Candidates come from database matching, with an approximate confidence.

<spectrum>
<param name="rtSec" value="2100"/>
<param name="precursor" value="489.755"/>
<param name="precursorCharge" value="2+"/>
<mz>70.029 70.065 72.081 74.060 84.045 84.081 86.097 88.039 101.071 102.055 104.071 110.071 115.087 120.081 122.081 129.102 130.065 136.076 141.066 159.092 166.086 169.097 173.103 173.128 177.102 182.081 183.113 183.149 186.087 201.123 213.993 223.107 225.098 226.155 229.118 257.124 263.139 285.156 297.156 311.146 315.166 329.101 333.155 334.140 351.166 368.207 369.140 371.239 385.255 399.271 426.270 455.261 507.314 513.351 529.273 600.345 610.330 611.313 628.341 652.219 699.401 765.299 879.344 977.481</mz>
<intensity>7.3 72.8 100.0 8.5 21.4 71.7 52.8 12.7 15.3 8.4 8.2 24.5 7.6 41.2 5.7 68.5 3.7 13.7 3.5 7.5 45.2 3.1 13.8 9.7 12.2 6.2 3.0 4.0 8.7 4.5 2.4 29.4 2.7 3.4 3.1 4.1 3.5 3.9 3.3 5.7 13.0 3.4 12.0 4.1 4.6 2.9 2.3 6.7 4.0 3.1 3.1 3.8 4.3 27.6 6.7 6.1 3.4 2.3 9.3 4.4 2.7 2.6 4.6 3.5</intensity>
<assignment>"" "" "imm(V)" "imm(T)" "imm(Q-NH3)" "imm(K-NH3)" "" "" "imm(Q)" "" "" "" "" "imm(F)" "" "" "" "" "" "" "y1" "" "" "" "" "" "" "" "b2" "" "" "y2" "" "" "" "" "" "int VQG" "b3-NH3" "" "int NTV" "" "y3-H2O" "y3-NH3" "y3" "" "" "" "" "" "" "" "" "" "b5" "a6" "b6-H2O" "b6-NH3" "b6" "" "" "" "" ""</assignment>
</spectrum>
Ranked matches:
1) NAKNTVQGF, high, 99%
PTMs: none
Chemical formula: C42H67N13O14
Bond coverage: 5 of 8
Taxon: Homo sapiens
Observed mass: 977.495 Da
Stretches of unproven order: N1-A2, K3-T5

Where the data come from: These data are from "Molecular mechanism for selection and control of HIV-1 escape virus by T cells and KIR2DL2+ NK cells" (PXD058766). Organisms in this study: Homo sapiens and Human immunodeficiency virus 1. Sample conditions: strain: CD4.221-C*12:02; material: B lymphoblastoid cells; treatment: HIV-1 NL4-3 PolV472A infection; genotype: virus Pol V472A mutant; time: 3 days post infection; extract: HLA class I peptides (W6/32 immunoprecipitation); fraction: even fraction pool. Enzyme: none (no digestion step). Acquired on Q Exactive HF.